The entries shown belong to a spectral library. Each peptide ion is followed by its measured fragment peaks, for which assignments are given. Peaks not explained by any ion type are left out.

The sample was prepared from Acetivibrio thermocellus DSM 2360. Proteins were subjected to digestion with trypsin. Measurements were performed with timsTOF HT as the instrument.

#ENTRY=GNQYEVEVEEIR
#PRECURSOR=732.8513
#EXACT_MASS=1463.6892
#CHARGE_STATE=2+
Mass        I(rel) (%)  assignment
283.101     10          b3-NH3
288.203     11          y2
417.242     16          y3
463.188     14          b4
529.259     18          y4-NH3
546.284     44          y4
574.218     10          b5-H2O
575.208     15          b5-NH3
592.240     21          b5
638.816     15          y10-NH3 2+
639.321     15          y10-NH3 2+ 13C
645.358     22          y5
674.281     21          b6-NH3
691.304     10          b6
723.851     14          precursor-H2O 2+
724.335     31          precursor-NH3 2+
774.395     100         y6
873.468     65          y7
1002.502    32          y8
Reliability: 0.99

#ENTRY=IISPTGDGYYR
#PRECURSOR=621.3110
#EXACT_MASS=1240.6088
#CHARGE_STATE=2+
Mass        I(rel) (%)  assignment
185.093     5           internal SP
199.182     11          a2
227.175     13          b2
286.137     2           internal SPT
298.176     2           internal ISP
314.207     12          b3
321.153     3           y2-NH3
407.182     3           y7-H2O 2+
416.184     5           y7 2+
455.704     2           y8-H2O 2+
464.712     64          y8 2+
499.220     25          y9-H2O 2+
501.245     3           y3
508.230     42          y9 2+
558.266     34          y4
591.238     2           internal PTGDGY
612.310     3           precursor-H2O 2+
673.291     9           y5
730.315     52          y6
813.352     5           y7-H2O
831.365     44          y7
910.406     3           y8-H2O
928.416     70          y8
997.431     7           y9-H2O
998.419     6           y9-NH3
1015.447    100         y9
1128.529    8           y10
Reliability: 0.99

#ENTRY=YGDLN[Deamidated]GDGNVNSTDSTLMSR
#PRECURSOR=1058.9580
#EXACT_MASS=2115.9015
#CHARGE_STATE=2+
Mass        I(rel) (%)  assignment
336.116     93          b3
375.178     20          y3-H2O
393.190     15          y3
449.209     22          b4
506.286     22          y4
564.238     19          b5
607.337     21          y5
621.259     22          b6
694.353     38          y6
809.367     33          y7
834.868     34          y16 2+
892.401     41          y8-H2O
997.471     18          y9
1049.947    100         precursor-H2O 2+
1103.425    26          b11-NH3
1111.510    28          y10
1381.658    15          y13
1496.648    18          y14
Reliability: 0.98

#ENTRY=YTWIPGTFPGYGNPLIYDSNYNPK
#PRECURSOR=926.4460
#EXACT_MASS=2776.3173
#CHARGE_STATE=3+
Mass        I(rel) (%)  assignment
244.165     10          y2
265.120     6           b2
358.209     7           y3
392.158     7           internal NYN
403.200     6           internal PGTF
423.203     4           a3
433.187     50          b3-H2O
451.197     60          b3
489.207     8           internal NYNP
500.726     4           y8 2+
521.269     6           y4
536.285     49          a4
546.271     16          b4-H2O
557.266     12          y9 2+
564.281     100         b4
662.333     36          y11 2+
718.360     4           b6
719.348     7           y12 2+
722.345     19          y6
819.397     15          b7
837.373     25          y7
906.428     33          y16 2+
948.463     9           b8-H2O
966.469     29          b8
979.964     16          y17 2+
983.411     5           y8-NH3
1000.438    58          y8
1099.010    18          y20-NH3 2+
1107.528    77          y20 2+
1113.519    15          y9
1114.526    20          y9 13C
1164.085    6           y21 2+
1323.648    6           y11
1454.663    4           b13
1455.678    6           b13 13C
Reliability: 0.99